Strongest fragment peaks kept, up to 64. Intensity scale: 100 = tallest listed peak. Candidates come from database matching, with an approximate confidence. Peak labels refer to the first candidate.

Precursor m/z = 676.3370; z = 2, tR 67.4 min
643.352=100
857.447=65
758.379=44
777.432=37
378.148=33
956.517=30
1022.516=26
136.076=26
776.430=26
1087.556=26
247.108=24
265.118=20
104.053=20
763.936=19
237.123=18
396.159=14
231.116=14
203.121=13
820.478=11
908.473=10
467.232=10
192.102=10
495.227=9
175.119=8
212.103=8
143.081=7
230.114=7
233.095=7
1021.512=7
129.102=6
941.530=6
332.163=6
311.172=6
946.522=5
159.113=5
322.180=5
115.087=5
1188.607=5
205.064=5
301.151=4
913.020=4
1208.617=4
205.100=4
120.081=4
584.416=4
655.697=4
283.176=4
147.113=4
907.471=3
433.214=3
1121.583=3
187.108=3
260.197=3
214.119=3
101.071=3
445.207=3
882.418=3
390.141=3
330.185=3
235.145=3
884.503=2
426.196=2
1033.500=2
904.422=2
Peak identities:
175.12 y1
433.21 y4
643.35 y6
322.18 y6^2
758.38 y7
857.45 y8
956.52 y9
1087.56 y10
1188.61 y11
265.12 b2
396.16 b3
495.23 b4
1033.50 b9
247.11 b2-H2O
378.15 b3-H2O
237.12 a2
467.23 a4
203.12 internal MV-CO
205.10 internal TM-CO
231.12 internal MV
233.10 internal TM
330.19 internal MVV
332.16 internal TMV
104.05 imm M
136.08 imm Y
Putative peptide: YTMVVDPINSGR (very high)
Chemical formula: C58H94N16O19S
Precursor error: -0.5 ppm
Explained intensity: 65%
Cleavages seen: 9 of 11
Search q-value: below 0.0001

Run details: Protein digestion was performed with trypsin. Fragmentation: HCD; instrument: Orbitrap Exploris 480.